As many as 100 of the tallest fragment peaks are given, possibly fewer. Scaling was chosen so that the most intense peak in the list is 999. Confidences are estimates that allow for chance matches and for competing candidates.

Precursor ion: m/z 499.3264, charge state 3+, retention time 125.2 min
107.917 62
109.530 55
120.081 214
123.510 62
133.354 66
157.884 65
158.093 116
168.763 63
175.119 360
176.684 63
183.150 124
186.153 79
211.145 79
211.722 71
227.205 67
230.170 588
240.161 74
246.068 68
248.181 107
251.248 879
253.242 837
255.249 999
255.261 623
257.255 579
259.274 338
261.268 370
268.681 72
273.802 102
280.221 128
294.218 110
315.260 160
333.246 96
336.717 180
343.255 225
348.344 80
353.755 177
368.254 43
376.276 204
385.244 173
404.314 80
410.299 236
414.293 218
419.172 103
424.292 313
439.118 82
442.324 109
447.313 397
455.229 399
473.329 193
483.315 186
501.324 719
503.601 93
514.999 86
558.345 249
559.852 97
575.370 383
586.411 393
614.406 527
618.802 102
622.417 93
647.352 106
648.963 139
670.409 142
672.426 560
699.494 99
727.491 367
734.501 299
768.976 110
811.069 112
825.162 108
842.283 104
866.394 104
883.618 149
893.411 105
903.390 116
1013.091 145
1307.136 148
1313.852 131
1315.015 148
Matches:
1. [+229.1629]-IASLLPPQAK[+229.1629] (prob. 99%)
Calculated mass: 1494.9539 Da; Precursor mass error: +2.3 ppm; Backbone bonds with an ion: 9 of 9; Taxon: Cyprinodon variegatus; Observed mass: 1494.957 Da
Fragment matches:
m/z 230.17: intact tag
m/z 315.26: a1
m/z 336.72: y4²⁺
m/z 343.26: b1
m/z 376.28: y1
m/z 385.24: y5²⁺
m/z 414.29: b2
m/z 447.31: y2
m/z 473.33: a3
m/z 483.32: b3-H2O
m/z 501.32: b3
m/z 558.35: y3-NH3
m/z 575.37: y3
m/z 586.41: a4
m/z 614.41: b4
m/z 672.43: y4
m/z 699.49: a5
m/z 727.49: b5

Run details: Sampled organism(s): Cyprinodon variegatus. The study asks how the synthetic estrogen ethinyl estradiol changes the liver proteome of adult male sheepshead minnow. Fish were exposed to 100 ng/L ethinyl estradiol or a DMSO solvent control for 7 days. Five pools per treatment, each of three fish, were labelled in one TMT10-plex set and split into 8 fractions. The sample: run type: fraction series; material: liver; sex: male; TMT mix: 5 ethinyl estradiol 100 ng/L pools and 5 solvent control (DMSO) pools; time: 7 days exposure. The proteins underwent trypsin digestion. The measurements were made on LTQ Orbitrap Elite.